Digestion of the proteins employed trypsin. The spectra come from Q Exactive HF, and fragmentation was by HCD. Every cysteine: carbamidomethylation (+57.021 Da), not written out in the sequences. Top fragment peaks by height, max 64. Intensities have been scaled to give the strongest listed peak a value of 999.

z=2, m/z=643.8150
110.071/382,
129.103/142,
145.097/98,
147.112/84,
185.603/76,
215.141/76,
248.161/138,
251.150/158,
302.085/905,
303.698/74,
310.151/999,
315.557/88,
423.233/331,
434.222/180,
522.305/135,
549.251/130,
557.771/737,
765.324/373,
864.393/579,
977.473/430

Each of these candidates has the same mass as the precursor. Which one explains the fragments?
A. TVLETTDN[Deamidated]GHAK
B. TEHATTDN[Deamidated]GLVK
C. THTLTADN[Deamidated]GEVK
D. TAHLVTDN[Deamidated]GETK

The answer is D. Matched b and y ions: 1 for A, 1 for B, 1 for C and 11 for D.

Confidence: secure, 99%
Assignments: 147.11 y1, 248.16 y2, 434.22 y4, 549.25 y5, 765.32 y7, 864.39 y8, 977.47 y9, 557.77 y10++, 310.15 b3, 423.23 b4, 522.31 b5, 129.10 y1-H2O, 145.10 a2, 251.15 int. HL, 110.07 H immonium